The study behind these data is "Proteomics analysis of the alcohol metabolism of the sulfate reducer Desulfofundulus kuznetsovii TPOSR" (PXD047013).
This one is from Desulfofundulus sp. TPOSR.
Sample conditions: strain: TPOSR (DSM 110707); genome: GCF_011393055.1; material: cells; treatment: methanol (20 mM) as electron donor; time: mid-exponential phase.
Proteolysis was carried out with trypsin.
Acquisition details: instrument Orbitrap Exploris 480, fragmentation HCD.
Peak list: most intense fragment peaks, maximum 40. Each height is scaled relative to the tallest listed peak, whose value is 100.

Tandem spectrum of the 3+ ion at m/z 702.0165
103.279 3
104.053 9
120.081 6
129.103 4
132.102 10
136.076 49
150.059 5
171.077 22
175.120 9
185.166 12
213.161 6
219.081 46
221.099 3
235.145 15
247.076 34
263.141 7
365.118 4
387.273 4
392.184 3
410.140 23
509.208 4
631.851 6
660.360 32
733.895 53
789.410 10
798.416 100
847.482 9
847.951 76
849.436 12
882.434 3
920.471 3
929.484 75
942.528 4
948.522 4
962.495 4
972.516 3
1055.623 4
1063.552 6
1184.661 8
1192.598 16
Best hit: DMYVEFGGTRTPSFELVR (confident)
Molecular formula: C94H142N24O29S; Monoisotopic mass: 2103.0095 Da; Precursor error: +8.6 ppm; Matched intensity: 83%; Precursor neutral mass: 2103.028 Da; Stretches of unproven order: D1-M2, G8-R10, T11-E15, L16-V17
Fragment annotation: 104.053 imm(M), 120.081 imm(F), 136.076 imm(Y), 175.120 y1, 185.166 internal LV-CO, 213.161 internal LV, 219.081 a2, 235.145 internal YV-CO, 247.076 b2, 263.141 internal YV, 387.273 y3, 392.184 internal YVE, 410.140 b3, 509.208 b4, 631.851 y11++, 660.360 y12++, 733.895 y13++, 789.410 y14-H2O++, 798.416 y14++, 847.951 y15++, 920.471 y16-H2O++, 929.484 y16++, 948.522 y8